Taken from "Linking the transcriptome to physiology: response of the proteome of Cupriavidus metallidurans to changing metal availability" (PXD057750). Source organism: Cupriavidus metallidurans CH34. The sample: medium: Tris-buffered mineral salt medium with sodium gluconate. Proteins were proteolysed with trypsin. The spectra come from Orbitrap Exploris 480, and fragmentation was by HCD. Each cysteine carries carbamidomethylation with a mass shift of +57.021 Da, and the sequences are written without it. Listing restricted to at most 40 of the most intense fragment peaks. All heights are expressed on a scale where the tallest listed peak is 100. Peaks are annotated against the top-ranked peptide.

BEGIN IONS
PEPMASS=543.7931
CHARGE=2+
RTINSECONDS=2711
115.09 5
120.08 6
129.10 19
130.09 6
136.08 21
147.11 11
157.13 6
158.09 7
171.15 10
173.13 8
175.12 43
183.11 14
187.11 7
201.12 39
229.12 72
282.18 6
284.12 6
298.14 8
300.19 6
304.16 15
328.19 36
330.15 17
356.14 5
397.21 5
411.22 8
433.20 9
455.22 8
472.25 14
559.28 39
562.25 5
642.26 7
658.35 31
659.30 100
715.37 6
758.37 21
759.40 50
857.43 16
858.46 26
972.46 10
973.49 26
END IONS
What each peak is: [(158.09, "y1-NH3"), (175.12, "y1"), (187.11, "internal-VS"), (201.12, "a2"), (229.12, "b2"), (298.14, "internal-PAE"), (300.19, "a3"), (304.16, "y2"), (328.19, "b3"), (411.22, "b4-H2O"), (455.22, "y4-NH3"), (472.25, "y4"), (559.28, "y5"), (658.35, "y6"), (759.40, "y7"), (858.46, "y8"), (973.49, "y9")]
Assignment: IDVTVSPAER (prob. 99%)
Mods: none; Share of listed intensity explained: 58%; Bonds covered: 8 of 9; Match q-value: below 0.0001; Protein's organism: Cupriavidus metallidurans; Order taken from the database: P7-A8
Probably co-isolated: LDVVPEEER, 2+, precursor 543.28. Ions: y3 433.20, y4 562.25, y5 659.30, y6 758.37, y7 857.43, y8 972.46